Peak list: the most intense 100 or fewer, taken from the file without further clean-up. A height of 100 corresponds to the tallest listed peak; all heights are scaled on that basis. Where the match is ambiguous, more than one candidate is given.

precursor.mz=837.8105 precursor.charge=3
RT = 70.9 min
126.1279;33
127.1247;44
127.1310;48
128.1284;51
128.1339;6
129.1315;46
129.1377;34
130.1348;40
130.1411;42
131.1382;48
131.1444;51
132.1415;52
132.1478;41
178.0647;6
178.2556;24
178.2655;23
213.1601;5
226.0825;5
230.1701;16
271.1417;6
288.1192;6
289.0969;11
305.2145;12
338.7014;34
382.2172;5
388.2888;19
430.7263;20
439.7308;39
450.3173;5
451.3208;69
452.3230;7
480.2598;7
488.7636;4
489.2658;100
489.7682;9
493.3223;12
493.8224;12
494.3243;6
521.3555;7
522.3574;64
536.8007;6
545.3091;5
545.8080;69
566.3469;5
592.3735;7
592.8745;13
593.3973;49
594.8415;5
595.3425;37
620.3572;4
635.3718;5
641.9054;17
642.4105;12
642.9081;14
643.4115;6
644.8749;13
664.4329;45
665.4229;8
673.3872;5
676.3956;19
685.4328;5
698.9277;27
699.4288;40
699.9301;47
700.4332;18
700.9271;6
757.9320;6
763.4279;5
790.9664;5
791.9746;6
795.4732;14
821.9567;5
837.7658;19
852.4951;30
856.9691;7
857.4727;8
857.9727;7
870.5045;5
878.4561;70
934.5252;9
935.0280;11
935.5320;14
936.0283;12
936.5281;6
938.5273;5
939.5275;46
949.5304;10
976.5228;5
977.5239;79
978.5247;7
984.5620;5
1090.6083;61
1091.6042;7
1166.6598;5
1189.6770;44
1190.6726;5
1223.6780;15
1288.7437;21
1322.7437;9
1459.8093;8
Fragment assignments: 451.3208 y1, 522.3574 y2, 593.3973 y3, 664.4329 y4, 795.4732 y5, 852.4951 y6, 939.5275 y7, 1166.6598 y10, 1223.6780 y11, 1322.7437 y12, 676.3956 b3, 338.7014 b3++, 763.4279 b4, 382.2172 b4++, 878.4561 b5, 439.7308 b5++, 977.5239 b6, 489.2658 b6++, 1090.6083 b7, 545.8080 b7++, 1189.6770 b8, 595.3425 b8++, 1288.7437 b9, 644.8749 b9++, 673.3872 b10++, 1459.8093 b12, 226.0825 b2-H2O, 430.7263 b5-H2O++, 480.2598 b6-H2O++, 536.8007 b7-H2O++, 821.9567 b14-NH3++, 949.5304 a6, 213.1601 int VI, 271.1417 int VGGG, 635.3718 int K[TMTpro]SD, 305.2145 cleaved tag, 126.1279 reporter, 127.1247 reporter, 127.1310 reporter, 128.1284 reporter, 128.1339 reporter, 129.1315 reporter, 129.1377 reporter, 130.1348 reporter, 130.1411 reporter, 131.1382 reporter, 131.1444 reporter, 132.1415 reporter, 132.1478 reporter, 452.3230 y1 iso1, 489.7682 b6++ iso1, 978.5247 b6 iso1, 1091.6042 b7 iso1, 1190.6726 b8 iso1
Ranked matches:
  [Acetyl]-SNK[TMTpro]SDVIVVGGGISGMAAAK[TMTpro] (confidence 99%)
PTMs: acetylation on the N-terminus, a TMTpro tag on K3 and a TMTpro tag on K20
Chemical formula: C96[13C]14H189N25[15N]4O34S
Calculated mass: 2510.4024 Da
Mass error: +2.9 ppm
Share of listed intensity explained: 75%
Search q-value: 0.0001
Taxon: Mus musculus
Measured neutral mass: 2510.410 Da
Residues the ladder does not order: S1-K3

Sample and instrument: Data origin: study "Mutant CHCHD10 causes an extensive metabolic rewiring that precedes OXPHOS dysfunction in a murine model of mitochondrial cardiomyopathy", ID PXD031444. Organism of origin: Mus musculus. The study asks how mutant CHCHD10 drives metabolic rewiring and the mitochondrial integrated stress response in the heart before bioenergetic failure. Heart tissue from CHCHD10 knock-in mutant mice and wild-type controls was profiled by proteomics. Experimental condition: material: heart. Enzyme used for proteolysis: trypsin. Mass spectrometer Orbitrap Fusion Lumos, fragmentation HCD.